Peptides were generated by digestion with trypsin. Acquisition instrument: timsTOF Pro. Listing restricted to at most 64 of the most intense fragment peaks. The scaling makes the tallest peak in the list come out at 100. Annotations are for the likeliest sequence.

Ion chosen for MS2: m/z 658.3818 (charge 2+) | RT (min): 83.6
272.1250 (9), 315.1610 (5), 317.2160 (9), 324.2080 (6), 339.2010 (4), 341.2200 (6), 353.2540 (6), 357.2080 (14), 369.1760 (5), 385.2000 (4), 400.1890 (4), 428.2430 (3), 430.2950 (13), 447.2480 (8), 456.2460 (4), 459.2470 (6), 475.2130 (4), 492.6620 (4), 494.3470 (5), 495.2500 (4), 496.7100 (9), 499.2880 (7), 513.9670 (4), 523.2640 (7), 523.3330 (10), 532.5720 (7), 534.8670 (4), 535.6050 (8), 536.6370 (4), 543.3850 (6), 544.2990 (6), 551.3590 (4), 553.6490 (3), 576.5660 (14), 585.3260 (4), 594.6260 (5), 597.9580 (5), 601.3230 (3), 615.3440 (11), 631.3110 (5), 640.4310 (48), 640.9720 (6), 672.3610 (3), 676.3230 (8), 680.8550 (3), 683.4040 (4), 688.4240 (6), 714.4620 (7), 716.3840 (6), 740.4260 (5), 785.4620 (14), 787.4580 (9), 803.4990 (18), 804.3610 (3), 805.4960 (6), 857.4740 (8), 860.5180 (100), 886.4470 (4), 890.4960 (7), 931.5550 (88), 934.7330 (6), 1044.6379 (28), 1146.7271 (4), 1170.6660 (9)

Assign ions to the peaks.
860.5180	y8
931.5550	y9
640.4310	y6
1044.6379	y10
803.4990	y7
357.2080	a4
430.2950	y4
317.2160	y3
272.1250	b3
676.3230	b7
543.3850	y5
886.4470	b9
385.2000	b4
456.2460	b5
495.2500	b6-H2O

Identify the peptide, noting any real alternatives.
N[Deamidated]GVIAGYPLIGLK
Match confidence: 98%